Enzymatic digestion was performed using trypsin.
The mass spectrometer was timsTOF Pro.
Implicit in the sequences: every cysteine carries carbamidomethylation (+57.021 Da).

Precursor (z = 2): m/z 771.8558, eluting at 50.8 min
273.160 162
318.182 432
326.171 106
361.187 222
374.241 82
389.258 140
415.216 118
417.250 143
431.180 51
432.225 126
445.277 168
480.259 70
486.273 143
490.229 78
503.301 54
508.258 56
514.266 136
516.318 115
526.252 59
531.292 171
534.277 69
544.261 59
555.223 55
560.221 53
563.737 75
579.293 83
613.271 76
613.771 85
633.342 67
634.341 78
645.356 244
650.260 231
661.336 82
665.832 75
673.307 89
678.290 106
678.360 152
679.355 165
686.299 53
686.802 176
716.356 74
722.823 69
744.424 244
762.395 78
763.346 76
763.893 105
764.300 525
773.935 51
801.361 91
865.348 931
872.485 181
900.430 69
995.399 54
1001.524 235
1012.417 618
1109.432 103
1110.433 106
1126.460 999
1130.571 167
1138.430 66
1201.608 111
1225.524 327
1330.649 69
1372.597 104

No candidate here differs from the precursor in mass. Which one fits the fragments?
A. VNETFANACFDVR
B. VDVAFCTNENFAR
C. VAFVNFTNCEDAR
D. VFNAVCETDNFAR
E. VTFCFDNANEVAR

Answer: C

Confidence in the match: confident, 99%
Assignments: 1126.46 -> y9; 865.35 -> y7; 1012.42 -> y8; 764.30 -> y6; 318.18 -> b3; 1225.52 -> y10; 650.26 -> y5; 361.19 -> y3; 686.80 -> y11^2; 531.29 -> b5; 678.36 -> b6; 417.25 -> b4; 389.26 -> a4; 514.27 -> b5-NH3; 432.23 -> int AFVN; 678.29 -> y11-NH3^2; 1110.43 -> y9-NH3+i; 1372.60 -> y11; 1109.43 -> y9-NH3; 613.77 -> y10^2+i; 661.34 -> b6-NH3; 490.23 -> y4; 763.35 -> parent-NH3^2; 613.27 -> y10^2; 563.74 -> y9^2; 508.26 -> int FVNF; 555.22 -> y9-NH3^2; 503.30 -> a5; 995.40 -> y8-NH3